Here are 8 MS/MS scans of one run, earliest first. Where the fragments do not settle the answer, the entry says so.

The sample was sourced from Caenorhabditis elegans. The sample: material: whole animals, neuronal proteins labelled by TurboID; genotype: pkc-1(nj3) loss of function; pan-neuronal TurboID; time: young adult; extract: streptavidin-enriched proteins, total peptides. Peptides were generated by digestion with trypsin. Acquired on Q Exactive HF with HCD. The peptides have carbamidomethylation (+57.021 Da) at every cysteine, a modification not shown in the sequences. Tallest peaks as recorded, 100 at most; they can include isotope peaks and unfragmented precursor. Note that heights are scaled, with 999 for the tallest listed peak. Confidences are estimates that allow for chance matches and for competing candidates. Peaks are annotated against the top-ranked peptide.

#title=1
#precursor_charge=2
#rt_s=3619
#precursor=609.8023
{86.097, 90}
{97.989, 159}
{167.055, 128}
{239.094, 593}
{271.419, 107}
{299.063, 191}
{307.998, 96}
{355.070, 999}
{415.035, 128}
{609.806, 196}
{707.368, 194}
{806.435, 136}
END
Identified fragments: 707.368 is y6 | 806.435 is y7 | 609.806 is prec^2+
Assignment: [Gln->pyro-Glu]-QATEVTDSTRK
Reliability: 60%

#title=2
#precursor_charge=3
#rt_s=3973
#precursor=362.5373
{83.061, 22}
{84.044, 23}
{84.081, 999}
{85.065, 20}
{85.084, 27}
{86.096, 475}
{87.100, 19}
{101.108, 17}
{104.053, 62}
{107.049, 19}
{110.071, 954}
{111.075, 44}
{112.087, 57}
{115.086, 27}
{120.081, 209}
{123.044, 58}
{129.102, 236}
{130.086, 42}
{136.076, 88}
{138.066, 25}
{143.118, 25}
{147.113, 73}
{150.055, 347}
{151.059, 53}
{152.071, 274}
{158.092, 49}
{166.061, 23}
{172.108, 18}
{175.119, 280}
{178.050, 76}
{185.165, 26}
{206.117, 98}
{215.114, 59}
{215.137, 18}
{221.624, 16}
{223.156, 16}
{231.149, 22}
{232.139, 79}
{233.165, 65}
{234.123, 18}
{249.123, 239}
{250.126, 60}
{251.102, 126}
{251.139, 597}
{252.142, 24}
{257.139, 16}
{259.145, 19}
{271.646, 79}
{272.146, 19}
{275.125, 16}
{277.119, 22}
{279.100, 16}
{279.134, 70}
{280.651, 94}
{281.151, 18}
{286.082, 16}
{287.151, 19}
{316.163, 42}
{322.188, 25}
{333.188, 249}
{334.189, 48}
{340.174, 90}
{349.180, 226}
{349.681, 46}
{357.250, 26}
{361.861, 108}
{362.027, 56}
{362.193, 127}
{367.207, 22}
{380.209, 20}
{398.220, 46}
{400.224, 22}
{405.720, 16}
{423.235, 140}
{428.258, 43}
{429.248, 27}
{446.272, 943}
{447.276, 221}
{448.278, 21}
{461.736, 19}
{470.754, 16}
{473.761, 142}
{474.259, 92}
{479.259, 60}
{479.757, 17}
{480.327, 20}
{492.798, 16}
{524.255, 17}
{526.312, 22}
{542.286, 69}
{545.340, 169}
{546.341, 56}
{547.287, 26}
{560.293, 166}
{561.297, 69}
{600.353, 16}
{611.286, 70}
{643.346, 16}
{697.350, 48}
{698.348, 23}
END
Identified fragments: 175.119 is y1 | 322.188 is y2 | 423.235 is y3 | 560.293 is y4 | 280.651 is y4^2+ | 697.350 is y5 | 349.180 is y5^2+ | 405.720 is y6^2+ | 479.259 is y7^2+ | 526.312 is b4 | 158.092 is y1-NH3 | 542.286 is y4-H2O | 271.646 is y4-H2O^2+ | 340.174 is y5-H2O^2+ | 259.145 is b2-NH3 | 101.108 is a1 | 398.220 is internal-FLH | 84.081 is K-NH3 immonium | 86.096 is L/I immonium | 110.071 is H immonium | 112.087 is R-NH3 immonium | 120.081 is F immonium | 85.084 is K-NH3 immonium isotope | 87.100 is L/I immonium isotope | 111.075 is H immonium isotope | 272.146 is y4-H2O^2+ isotope | 281.151 is y4^2+ isotope | 349.681 is y5^2+ isotope | 479.757 is y7^2+ isotope | 561.297 is y4 isotope | 698.348 is y5 isotope
Assignment: KFLHHTFR
Reliability: 99%
Chemical formula: C52H76N16O10 | Error: -2.7 ppm | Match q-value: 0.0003 | Source protein: Acetyl-CoA carboxylase (pod-2, H2L0M0) | Protein positions: 180-187 | Order not shown by the fragments: none

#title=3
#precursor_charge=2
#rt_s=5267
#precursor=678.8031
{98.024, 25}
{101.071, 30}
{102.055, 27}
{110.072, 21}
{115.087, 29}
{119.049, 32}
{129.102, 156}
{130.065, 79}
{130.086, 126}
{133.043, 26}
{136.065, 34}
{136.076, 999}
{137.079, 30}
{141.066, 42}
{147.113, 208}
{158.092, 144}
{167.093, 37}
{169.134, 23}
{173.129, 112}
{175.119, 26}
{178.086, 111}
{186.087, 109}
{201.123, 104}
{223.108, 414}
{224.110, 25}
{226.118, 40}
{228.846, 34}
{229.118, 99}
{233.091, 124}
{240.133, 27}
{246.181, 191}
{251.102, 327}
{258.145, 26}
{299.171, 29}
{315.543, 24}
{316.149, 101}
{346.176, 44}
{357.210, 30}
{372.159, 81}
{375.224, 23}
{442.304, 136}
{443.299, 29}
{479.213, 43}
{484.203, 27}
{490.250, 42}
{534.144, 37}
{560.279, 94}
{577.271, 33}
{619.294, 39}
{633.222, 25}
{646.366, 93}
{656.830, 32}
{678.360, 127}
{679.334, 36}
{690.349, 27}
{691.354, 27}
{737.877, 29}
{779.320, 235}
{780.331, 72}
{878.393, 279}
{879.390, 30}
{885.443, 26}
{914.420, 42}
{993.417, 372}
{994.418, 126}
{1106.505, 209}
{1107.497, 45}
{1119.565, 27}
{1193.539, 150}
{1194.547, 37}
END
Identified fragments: 147.113 is y1 | 246.181 is y2 | 375.224 is y3 | 490.250 is y4 | 619.294 is y5 | 779.320 is y6 | 878.393 is y7 | 993.417 is y8 | 1106.505 is y9 | 1193.539 is y10 | 251.102 is b2 | 479.213 is b4 | 129.102 is y1-H2O | 130.086 is y1-NH3 | 357.210 is y3-H2O | 233.091 is b2-H2O | 346.176 is b3-H2O | 223.108 is a2 | 173.129 is internal-SL-CO | 201.123 is internal-SL | 229.118 is internal-LD | 316.149 is internal-SLD | 102.055 is E immonium | 133.043 is C(cam) immonium | 136.076 is Y immonium | 137.079 is Y immonium isotope | 224.110 is a2 isotope | 879.390 is y7 isotope | 994.418 is y8 isotope | 1194.547 is y10 isotope
Assignment: YSLDVCEDEVK
Reliability: 99%
Chemical formula: C57H89N13O23S | Error: +0.1 ppm | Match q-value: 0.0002 | Source protein: Glutamate dehydrogenase (gdh-1, Q23621) | Protein positions: 130-140 | Order not shown by the fragments: none

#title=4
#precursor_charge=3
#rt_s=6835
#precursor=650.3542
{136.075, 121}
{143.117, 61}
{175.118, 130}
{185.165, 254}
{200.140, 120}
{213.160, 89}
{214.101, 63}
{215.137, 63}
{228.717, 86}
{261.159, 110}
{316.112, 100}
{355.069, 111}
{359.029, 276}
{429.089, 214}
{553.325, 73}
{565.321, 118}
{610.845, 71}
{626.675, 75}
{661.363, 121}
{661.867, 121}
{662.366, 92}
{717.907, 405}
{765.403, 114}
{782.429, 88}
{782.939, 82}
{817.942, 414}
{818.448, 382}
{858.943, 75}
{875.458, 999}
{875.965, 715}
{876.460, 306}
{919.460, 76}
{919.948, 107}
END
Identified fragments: 175.118 is y1 | 565.321 is y4 | 610.845 is y11^2+ | 661.363 is y12^2+ | 717.907 is y13^2+ | 782.429 is y14^2+ | 817.942 is y15^2+ | 875.458 is y16^2+ | 626.675 is y17^3+ | 200.140 is b2 | 185.165 is internal-LV-CO | 213.160 is internal-LV | 215.137 is internal-IT | 316.112 is internal-DAE | 661.867 is y12^2+ isotope | 662.366 is y12^2+ 2nd isotope | 818.448 is y15^2+ isotope | 875.965 is y16^2+ isotope | 876.460 is y16^2+ 2nd isotope
Assignment: AKDAEITGLVTGLDSFRR
Reliability: 90%
Chemical formula: C84H141N25O28 | Error: +1.5 ppm | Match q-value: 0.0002 | Source protein: Nucleolin homolog 1 (nucl-1, O45181) | Protein positions: 564-581 | Order not shown by the fragments: G8-D14, S15-R17

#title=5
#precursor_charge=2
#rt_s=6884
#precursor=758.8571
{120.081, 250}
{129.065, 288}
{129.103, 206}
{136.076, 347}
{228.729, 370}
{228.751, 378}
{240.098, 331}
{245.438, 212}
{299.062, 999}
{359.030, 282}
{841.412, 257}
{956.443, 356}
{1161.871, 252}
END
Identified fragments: 841.412 is y6 | 956.443 is y7 | 240.098 is b2-H2O | 120.081 is F immonium | 136.076 is Y immonium
Assignment: EQFGVDNFEYLR
Reliability: 60%

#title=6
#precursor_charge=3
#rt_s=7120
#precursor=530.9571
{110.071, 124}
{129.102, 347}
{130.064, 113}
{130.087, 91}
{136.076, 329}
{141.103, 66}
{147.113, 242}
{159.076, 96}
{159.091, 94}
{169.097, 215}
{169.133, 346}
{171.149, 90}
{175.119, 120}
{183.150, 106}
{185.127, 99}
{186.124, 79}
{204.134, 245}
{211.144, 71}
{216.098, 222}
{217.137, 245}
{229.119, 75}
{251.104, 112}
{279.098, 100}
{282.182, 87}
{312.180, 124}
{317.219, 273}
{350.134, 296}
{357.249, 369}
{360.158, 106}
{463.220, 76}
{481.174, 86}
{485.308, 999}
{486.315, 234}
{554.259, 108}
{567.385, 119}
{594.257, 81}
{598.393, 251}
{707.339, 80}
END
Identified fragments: 147.113 is y1 | 204.134 is y2 | 317.219 is y3 | 485.308 is y5 | 598.393 is y6 | 360.158 is b3 | 594.257 is b5 | 707.339 is b6 | 129.102 is y1-H2O | 130.087 is y1-NH3 | 186.124 is y2-H2O | 217.137 is a2 | 141.103 is internal-PA-CO | 159.076 is internal-AS | 169.097 is internal-PA | 183.150 is internal-IP-CO | 185.127 is internal-AI | 211.144 is internal-IP | 216.098 is internal-SQ | 251.104 is internal-DY-CO | 279.098 is internal-DY | 282.182 is internal-IPA | 350.134 is internal-DYA | 463.220 is internal-DYAI | 481.174 is internal-MDYA | 136.076 is Y immonium | 486.315 is y5 isotope
Assignment: LMDYAIASQIPALGK
Reliability: 99%
Chemical formula: C72H119N17O21S | Error: +0.5 ppm | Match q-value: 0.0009 | Source protein: Dimethylglycine dehydrogenase, mitochondrial (CELE_Y37E3.17, A0A486WWC6) | Protein positions: 525-539 | Order not shown by the fragments: L1-D3, Y4-A5, A7-Q9, P11-A12

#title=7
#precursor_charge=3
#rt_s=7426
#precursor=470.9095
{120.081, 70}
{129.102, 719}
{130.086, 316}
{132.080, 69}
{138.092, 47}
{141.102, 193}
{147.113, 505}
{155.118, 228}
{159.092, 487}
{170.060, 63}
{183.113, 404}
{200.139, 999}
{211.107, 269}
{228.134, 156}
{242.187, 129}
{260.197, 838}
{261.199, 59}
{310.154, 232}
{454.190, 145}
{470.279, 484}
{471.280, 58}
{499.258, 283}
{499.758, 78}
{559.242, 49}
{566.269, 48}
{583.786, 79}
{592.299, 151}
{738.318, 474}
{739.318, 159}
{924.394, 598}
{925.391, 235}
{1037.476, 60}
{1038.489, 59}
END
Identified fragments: 147.113 is y1 | 260.197 is y2 | 499.258 is y8^2+ | 592.299 is y9^2+ | 228.134 is b2 | 129.102 is y1-H2O | 130.086 is y1-NH3 | 242.187 is y2-H2O | 583.786 is y9-NH3^2+ | 211.107 is b2-NH3 | 200.139 is a2 | 566.269 is internal-DRFF | 120.081 is F immonium | 159.092 is W immonium | 261.199 is y2 isotope | 499.758 is y8^2+ isotope
Assignment: NLWGDRFFDLK
Reliability: 90%
Chemical formula: C67H95N17O17 | Error: -1.8 ppm | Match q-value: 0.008 | Source protein: Elongation factor 2 (eef-2, P29691) | Protein positions: 257-267 | Order not shown by the fragments: N1-L2, G4-D9

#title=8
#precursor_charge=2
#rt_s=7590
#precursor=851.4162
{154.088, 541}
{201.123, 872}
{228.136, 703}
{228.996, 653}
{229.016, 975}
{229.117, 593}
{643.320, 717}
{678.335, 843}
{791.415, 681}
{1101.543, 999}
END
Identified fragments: 678.335 is y5 | 791.415 is y6 | 1101.543 is y8 | 229.117 is b2 | 201.123 is a2 | 228.136 is internal-IN
Assignment: DLATEAFYINQNFR
Reliability: 90%
Chemical formula: C77H112N20O24 | Error: +1.2 ppm | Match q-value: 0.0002 | Source protein: Eukaryotic translation initiation factor 3 subunit D (eif-3.D, P30642) | Protein positions: 335-348 | Order not shown by the fragments: D1-L2, A3-A6, F7-Y8, N10-R14